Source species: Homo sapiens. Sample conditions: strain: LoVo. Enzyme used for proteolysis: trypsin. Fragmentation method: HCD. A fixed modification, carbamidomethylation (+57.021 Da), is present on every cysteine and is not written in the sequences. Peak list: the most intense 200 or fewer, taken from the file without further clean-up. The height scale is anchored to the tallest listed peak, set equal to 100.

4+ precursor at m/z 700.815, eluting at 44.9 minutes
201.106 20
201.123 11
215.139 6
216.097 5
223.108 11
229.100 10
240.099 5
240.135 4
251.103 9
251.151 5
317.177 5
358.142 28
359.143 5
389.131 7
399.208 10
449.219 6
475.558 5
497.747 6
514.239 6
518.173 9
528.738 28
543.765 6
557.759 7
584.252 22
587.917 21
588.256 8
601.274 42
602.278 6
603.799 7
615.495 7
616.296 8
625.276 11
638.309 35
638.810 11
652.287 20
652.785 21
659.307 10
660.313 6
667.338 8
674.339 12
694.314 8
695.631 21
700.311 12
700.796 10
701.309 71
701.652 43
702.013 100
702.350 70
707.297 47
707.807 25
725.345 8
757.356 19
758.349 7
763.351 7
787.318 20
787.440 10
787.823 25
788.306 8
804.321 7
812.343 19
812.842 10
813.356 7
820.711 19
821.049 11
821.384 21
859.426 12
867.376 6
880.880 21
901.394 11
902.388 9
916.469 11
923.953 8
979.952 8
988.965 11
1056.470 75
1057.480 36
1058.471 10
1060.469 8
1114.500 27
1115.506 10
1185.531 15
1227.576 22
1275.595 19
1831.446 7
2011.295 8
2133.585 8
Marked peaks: 399.208 = y3, 514.239 = y4, 601.274 = y5, 757.356 = y7, 1056.470 = y10, 528.738 = y10++, 1185.531 = y11, 707.297 = y13++, 787.318 = y14++, 1114.500 = b9, 557.759 = b9++, 1227.576 = b10, 694.314 = b11++, 584.252 = y5-NH3, 358.142 = internal PME, 389.131 = internal CPM, 518.173 = internal CPME, 359.143 = internal PME isotope, 602.278 = y5 isotope, 787.823 = y14++ isotope, 1057.480 = y10 isotope, 1115.506 = b9 isotope
Leading candidate: KKFDESTDYICPMEPSDGVSDSHR - very likely
Formula: C117H178N32O44S2; Monoisotopic mass: 2799.2116 Da; Explained intensity: 34%; From protein: Liprin-beta-2 (PPFIBP2, Q8ND30); Residues: 827-850; Taxon: Homo sapiens; Observed mass: 2799.231 Da